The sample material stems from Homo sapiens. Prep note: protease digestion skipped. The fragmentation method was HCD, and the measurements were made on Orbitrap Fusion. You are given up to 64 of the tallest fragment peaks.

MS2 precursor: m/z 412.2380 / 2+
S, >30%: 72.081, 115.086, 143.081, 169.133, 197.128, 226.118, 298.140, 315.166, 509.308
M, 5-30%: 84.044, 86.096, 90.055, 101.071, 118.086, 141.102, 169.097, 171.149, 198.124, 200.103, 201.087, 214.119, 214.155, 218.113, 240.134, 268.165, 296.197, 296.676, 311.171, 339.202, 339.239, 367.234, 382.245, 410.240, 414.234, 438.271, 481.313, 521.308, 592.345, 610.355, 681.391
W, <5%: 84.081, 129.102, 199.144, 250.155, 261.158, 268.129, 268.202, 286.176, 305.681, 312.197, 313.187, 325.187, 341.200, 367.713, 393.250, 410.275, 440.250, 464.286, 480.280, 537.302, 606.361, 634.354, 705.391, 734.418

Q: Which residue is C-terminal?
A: That is alanine (A).

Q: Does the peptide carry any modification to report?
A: No modifications to list.

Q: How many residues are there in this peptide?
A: Residue count: 9.

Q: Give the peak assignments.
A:
| m/z | ion |
|---|---|
| 90.055 | y1 |
| 218.113 | y2 |
| 315.166 | y3 |
| 414.234 | y4 |
| 610.355 | y6 |
| 681.391 | y7 |
| 143.081 | b2 |
| 214.119 | b3 |
| 311.171 | b4 |
| 410.240 | b5 |
| 509.308 | b6 |
| 606.361 | b7 |
| 734.418 | b8 |
| 200.103 | y2-H2O |
| 201.087 | y2-NH3 |
| 298.140 | y3-NH3 |
| 115.086 | a2 |
| 382.245 | a5 |
| 481.313 | a6 |
| 141.102 | int(AP-CO) |
| 169.097 | int(AP) |
| 169.133 | int(PV-CO) |
| 171.149 | int(VV-CO) |
| 197.128 | int(PV) |
| 198.124 | int(PQ-CO) |
| 199.144 | int(VV) |
| 226.118 | int(PQ) |
| 240.134 | int(AAP) |
| 268.165 | int(APV) |
| 296.197 | int(PVV) |
| 325.187 | int(VPQ) |
| 339.202 | int(AAPV) |
| 367.234 | int(APVV) |
| 393.250 | int(PVVP) |
| 521.308 | int(PVVPQ) |
| 72.081 | V immonium |
| 84.044 | Q-NH3 immonium |
| 101.071 | Q immonium |

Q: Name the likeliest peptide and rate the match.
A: AAAPVVPQA
Probability: 99%